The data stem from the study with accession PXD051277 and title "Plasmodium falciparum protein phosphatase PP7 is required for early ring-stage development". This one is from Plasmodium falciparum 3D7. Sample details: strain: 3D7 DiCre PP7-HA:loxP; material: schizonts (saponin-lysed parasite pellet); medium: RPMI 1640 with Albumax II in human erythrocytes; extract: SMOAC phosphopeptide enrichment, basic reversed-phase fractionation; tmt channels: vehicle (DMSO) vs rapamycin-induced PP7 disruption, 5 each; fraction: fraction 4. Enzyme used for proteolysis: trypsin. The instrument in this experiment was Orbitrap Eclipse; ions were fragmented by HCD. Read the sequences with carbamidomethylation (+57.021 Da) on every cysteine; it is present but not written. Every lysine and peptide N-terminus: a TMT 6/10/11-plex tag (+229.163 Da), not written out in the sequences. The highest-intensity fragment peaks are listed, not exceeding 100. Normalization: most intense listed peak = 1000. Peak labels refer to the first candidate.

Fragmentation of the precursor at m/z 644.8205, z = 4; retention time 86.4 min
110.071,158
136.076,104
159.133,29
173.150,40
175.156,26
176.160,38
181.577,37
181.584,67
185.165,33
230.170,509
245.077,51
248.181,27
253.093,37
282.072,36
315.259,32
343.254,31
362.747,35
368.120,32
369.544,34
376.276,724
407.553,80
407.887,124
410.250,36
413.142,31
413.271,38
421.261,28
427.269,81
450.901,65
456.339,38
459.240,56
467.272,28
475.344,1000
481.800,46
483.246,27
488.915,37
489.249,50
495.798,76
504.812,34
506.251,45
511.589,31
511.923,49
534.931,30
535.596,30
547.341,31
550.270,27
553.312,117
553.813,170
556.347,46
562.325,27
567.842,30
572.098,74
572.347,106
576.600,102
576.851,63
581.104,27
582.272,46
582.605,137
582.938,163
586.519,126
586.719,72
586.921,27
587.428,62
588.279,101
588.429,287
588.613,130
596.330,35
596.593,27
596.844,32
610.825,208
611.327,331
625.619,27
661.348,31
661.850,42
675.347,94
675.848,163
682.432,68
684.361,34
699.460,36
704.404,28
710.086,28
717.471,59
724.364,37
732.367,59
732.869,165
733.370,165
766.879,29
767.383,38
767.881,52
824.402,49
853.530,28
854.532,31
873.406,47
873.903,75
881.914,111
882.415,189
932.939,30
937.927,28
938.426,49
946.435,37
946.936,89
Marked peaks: 475.34 y2 | 376.28 y1 | 230.17 intact tag | 588.43 y3 | 610.83 b6(2+) | 110.07 immonium H | 553.31 b5(2+) | 675.35 b7(2+) | 427.27 b3(2+) | 407.55 b6(3+) | 495.80 b4(2+) | 587.43 b1 | 717.47 y4 | 732.37 b8(2+) | 767.88 b9-H3PO4(2+) iso2 | 767.38 b9-H3PO4(2+) iso1 | 946.44 y14-H3PO4(2+) | 699.46 y4-H2O | 362.75 b2(2+) | 368.12 HDD internal | 854.53 b3 iso1 | 766.88 b9-H3PO4(2+) | 853.53 b3
Peptide: KHEHDDENS[+79.9663]NDEIVK
P(correct): 99%
Alternatives: none close
Modified residues: phosphorylation on S9
Chemical formula: C97[13C]12H174N26[15N]3O40P
Error: +0.2 ppm
Share of listed intensity explained: 44%
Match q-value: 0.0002
Residues the ladder does not order: S9-D11